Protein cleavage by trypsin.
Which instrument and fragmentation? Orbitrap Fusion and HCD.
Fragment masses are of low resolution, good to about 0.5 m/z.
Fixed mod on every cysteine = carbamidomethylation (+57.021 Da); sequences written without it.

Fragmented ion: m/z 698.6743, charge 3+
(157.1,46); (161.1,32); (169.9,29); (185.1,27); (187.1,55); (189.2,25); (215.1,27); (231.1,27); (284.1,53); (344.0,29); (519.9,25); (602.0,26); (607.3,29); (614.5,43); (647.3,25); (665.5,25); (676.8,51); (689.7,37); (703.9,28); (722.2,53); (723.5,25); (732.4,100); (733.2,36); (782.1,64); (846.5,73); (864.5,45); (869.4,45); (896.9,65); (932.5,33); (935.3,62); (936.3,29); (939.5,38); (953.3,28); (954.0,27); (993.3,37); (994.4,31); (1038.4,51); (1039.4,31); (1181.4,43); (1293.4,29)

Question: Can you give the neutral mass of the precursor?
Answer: The value is 2093.001 Da, the product of (m/z − 1.00728) and 3.

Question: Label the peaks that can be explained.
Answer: 607.3 is y5 | 722.2 is y6 +D | 869.4 is y7 +F | 1293.4 is y11 | 647.3 is y11^2+ | 703.9 is y12^2+ +I | 732.4 is y13^2+ +G | 782.1 is y14^2+ +V | 846.5 is y15^2+ +E | 896.9 is y16^2+ +T | 953.3 is y17^2+ +L | 189.2 is b2 +ST | 723.5 is y13-H2O^2+ | 284.1 is b3-H2O | 161.1 is a2

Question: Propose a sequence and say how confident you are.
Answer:
1. STLTEVGIGTEHFDIM(ox)AEK - 0.99

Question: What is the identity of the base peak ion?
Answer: The peak at m/z 732.4 is the ion y13^2+, which here means the last 13 residues (GIGTEHFDIMAEK), charge 2+.

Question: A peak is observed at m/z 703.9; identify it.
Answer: For m/z 703.9, the assignment is y12^2+: the last 12 residues (IGTEHFDIMAEK), charge 2+.

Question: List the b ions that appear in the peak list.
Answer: b2.

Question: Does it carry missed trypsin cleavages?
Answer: No, none.